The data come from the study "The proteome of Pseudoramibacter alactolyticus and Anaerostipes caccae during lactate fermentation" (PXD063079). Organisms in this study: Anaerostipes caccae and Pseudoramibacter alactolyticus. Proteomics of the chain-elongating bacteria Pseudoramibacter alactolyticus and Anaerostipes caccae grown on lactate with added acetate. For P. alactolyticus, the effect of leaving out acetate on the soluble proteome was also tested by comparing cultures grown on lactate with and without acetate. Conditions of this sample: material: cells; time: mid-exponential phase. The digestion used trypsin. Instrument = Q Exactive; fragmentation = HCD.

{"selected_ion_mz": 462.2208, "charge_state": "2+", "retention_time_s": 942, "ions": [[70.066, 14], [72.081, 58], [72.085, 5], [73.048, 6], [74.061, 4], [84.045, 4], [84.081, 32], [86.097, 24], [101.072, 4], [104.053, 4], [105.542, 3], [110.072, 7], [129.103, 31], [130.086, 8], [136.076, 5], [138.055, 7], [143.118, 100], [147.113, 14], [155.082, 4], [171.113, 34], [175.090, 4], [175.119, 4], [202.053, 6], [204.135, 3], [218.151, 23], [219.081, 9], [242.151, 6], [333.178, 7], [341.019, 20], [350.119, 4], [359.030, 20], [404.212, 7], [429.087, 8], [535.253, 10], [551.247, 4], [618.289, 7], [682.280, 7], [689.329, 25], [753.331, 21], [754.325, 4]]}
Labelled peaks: y1 at 147.113, y2 at 218.151, y3 at 333.178, y4 at 404.212, y5 at 535.253, y7 at 753.331, b2 at 171.113, b3 at 242.151, y1-H2O at 129.103, y1-NH3 at 130.086, y6-CH4SO at 618.289, y7-CH4SO at 689.329, a2 at 143.118, internal AM(+15.99) at 219.081, internal AM(+15.99)M at 350.119, immonium V at 72.081, immonium K-NH3 at 84.081, immonium M at 104.053
Best hit: AVAM(+15.99)MADAK
Match probability: 0.50
Lower-ranked matches: AVAMM(+15.99)ADAK - 0.45
The peaks do not settle the modification site.
Protein's organism: Anaerostipes caccae